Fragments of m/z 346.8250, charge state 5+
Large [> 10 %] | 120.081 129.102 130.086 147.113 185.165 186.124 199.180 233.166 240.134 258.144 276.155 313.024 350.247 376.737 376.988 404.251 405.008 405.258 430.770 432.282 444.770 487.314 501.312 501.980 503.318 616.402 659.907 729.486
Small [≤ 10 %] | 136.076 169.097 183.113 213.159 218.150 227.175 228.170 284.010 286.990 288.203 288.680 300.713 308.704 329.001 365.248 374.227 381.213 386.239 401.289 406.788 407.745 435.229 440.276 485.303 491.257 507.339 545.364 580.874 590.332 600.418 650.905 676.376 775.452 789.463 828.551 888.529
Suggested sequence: LLGKGTFGKVILVKEK, 99%
Formula: C82H144N20O20
Error: +1.2 ppm
Taxon: Homo sapiens
Peak identities: 147.113 is y1, 276.155 is y2, 404.251 is y3, 503.318 is y4, 616.402 is y5, 308.704 is y5(2+), 729.486 is y6, 365.248 is y6(2+), 828.551 is y7, 507.339 is y9(2+), 580.874 is y10(2+), 659.907 is y12(2+), 440.276 is y12(3+), 501.980 is y14(3+), 227.175 is b2, 501.312 is b10(2+), 129.102 is y1-18, 130.086 is y1-17, 258.144 is y2-18, 386.239 is y3-18, 485.303 is y4-18, 650.905 is y12-18(2+), 199.180 is a2, 120.081 is imm. F

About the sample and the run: Organism of origin: Homo sapiens. Protease: trypsin. The fragments were produced by HCD.